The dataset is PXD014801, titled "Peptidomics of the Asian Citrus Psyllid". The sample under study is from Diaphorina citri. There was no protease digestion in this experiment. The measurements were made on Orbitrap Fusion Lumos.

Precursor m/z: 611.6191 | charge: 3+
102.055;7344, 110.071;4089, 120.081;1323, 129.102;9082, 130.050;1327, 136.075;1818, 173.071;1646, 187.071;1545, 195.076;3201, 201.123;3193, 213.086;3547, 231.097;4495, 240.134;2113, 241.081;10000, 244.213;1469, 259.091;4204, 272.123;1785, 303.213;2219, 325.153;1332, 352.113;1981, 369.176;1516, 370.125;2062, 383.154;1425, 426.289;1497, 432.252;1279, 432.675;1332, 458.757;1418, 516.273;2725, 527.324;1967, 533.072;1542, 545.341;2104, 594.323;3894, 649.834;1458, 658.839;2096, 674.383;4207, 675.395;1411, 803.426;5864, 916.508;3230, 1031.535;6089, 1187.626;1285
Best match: EEEEEGVDLEELERK, 0.99
Modifications: none
Elemental formula: C75H121N19O34
Precursor error: +1.7 ppm
Explained intensity: 69%
Backbone bonds with an ion: 10 of 14
Residues the ladder does not order: G6-V7, R14-K15
Peak assignments: [(303.213, "y2"), (432.252, "y3"), (545.341, "y4"), (674.383, "y5"), (803.426, "y6"), (916.508, "y7"), (458.757, "y7++"), (1031.535, "y8"), (516.273, "y8++"), (1187.626, "y10"), (594.323, "y10++"), (658.839, "y11++"), (259.091, "b2"), (129.102, "y1-H2O"), (527.324, "y4-H2O"), (649.834, "y11-H2O++"), (241.081, "b2-H2O"), (370.125, "b3-H2O"), (102.055, "a1"), (231.097, "a2"), (187.071, "EG internal"), (272.123, "GVD internal")]